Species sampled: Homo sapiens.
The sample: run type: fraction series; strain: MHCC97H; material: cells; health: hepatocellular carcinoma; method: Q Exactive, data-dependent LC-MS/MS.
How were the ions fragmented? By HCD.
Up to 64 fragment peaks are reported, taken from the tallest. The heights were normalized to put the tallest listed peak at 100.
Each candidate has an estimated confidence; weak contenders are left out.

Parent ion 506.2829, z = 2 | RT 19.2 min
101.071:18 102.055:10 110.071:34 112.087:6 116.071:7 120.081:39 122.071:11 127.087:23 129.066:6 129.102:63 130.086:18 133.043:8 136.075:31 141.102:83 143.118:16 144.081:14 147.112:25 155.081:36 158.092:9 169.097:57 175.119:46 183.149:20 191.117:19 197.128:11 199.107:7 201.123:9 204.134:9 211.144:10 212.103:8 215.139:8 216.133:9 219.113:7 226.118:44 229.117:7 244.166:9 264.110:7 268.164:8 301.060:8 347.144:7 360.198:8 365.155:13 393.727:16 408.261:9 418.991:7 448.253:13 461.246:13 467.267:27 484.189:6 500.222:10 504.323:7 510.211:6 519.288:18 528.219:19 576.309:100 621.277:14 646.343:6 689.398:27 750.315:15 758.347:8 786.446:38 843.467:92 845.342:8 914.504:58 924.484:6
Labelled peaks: 175.12 (y1 +R) | 448.25 (y4 +TAT) | 519.29 (y5 +A) | 576.31 (y6 +G) | 689.40 (y7 +L) | 786.45 (y8 +P) | 393.73 (y8²⁺) | 843.47 (y9 +G) | 914.50 (y10 +A) | 169.10 (b2 +PA) | 226.12 (b3 +G) | 158.09 (y1-NH3) | 141.10 (a2) | 101.07 (AG-CO internal) | 127.09 (GP-CO internal) | 129.07 (AG internal) | 155.08 (GP internal) | 183.15 (PL-CO internal) | 211.14 (PL internal) | 268.16 (GPL internal) | 112.09 (imm R-NH3)
Leading candidate: PAGPLGATATR, firm, 99%
Mods: none | Molecular formula: C43H74N14O14 | Precursor error: +0.3 ppm | Explained intensity: 55% | From protein: Protein transport protein Sec24D (SEC24D, O94855) | Precursor neutral mass: 1010.551 Da | Residues whose order the peaks leave open: T8-T10